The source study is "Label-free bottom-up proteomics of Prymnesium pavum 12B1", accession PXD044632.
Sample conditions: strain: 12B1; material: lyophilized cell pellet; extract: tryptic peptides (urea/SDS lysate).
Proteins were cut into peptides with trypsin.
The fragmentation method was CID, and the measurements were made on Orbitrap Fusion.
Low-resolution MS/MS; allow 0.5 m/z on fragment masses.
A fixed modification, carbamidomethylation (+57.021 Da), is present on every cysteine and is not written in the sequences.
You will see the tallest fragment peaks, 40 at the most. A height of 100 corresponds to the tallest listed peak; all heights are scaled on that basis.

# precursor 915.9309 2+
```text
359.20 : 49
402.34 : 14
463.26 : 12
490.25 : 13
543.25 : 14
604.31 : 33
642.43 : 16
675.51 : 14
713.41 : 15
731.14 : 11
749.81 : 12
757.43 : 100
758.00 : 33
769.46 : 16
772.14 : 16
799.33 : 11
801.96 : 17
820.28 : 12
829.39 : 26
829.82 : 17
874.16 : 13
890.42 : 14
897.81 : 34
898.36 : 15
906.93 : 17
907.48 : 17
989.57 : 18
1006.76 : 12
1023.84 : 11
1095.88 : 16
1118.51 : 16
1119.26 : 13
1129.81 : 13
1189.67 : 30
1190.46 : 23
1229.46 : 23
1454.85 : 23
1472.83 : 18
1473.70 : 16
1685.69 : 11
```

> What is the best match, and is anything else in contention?
#1 SETPGAVAESNLAGGMPSR (0.99)

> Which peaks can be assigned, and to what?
{"y16++": 757.43, "y3": 359.20, "y6": 604.31, "y12": 1189.67, "y10": 989.57, "b16": 1472.83, "p-H2O++": 906.93, "b7": 642.43, "b16 13C": 1473.70, "y11": 1118.51, "b8": 713.41, "y7": 675.51, "b6": 543.25, "y4": 490.25}

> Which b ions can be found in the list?
b6, b7, b8 and b16.

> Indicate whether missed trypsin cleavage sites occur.
There are none.